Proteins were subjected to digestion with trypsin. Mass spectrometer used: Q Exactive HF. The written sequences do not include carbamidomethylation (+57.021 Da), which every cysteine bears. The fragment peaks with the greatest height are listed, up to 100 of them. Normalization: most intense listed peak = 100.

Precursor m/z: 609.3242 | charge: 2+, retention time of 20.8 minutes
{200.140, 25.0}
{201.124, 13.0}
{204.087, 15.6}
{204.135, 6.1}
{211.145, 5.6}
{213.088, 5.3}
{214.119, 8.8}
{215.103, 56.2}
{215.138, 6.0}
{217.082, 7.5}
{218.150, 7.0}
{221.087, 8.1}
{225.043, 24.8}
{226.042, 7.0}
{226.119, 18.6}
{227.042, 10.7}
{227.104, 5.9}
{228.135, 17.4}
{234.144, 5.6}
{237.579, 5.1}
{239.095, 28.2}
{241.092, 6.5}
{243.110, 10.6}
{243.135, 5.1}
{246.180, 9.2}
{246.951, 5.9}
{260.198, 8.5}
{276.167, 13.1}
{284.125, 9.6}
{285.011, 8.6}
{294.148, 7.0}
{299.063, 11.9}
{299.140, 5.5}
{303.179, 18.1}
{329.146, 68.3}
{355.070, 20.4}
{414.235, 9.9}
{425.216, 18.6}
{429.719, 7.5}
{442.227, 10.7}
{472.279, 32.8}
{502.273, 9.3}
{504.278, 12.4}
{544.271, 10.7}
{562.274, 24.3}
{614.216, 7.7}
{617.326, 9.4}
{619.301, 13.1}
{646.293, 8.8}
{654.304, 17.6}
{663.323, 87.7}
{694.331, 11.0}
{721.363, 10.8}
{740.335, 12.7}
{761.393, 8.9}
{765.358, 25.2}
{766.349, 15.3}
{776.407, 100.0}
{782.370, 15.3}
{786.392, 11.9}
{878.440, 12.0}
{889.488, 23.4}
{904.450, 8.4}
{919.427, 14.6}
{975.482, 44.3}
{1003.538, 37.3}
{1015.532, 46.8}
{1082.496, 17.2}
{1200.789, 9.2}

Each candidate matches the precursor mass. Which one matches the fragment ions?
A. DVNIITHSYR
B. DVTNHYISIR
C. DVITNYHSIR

Answer: A

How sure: fairly high
Explained peaks: 215.103 = b2+; 329.146 = b3+; 414.235 = a4+; 425.216 = y3+; 442.227 = b4+; 502.273 = y8++; 544.271 = y4-H2O+; 562.274 = y4+; 646.293 = y5-NH3+; 663.323 = y5+; 776.407 = y6+; 889.488 = y7+; 1003.538 = y8+